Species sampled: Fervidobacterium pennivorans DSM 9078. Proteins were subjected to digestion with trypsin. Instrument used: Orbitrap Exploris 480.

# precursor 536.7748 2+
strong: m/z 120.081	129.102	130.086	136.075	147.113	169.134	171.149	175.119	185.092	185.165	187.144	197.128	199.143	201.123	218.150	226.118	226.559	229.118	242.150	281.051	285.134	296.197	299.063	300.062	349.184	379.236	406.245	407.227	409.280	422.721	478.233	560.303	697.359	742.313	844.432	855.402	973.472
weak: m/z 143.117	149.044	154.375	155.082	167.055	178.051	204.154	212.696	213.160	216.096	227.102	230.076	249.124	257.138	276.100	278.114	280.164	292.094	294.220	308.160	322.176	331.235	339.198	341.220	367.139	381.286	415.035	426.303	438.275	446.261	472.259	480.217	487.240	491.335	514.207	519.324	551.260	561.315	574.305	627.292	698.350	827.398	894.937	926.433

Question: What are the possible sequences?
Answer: VEFHNDLAK (99%)

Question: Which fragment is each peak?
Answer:
120.081: immonium F
129.102: y1-H2O
130.086: y1-NH3
147.113: y1
201.123: a2
218.150: y2
229.118: b2
331.235: y3
349.184: y6++
367.139: HND internal
422.721: y7++
446.261: y4
478.233: y8-H2O++
480.217: HNDL internal
487.240: y8++
514.207: FHND internal
560.303: y5
627.292: b5
697.359: y6
742.313: b6
827.398: y7-NH3
844.432: y7
855.402: b7
926.433: b8
973.472: y8

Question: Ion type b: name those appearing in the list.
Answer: b2, b5, b6, b7 and b8.

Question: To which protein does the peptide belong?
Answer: Phosphoglycerate dehydrogenase-like oxidoreductase (Ferpe_0822, H9UBP5), residues 115 to 123.

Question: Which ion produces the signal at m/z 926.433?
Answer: Ion: b8. m/z: 926.433. Corresponds to the first 8 residues (VEFHNDLA), charge 1+.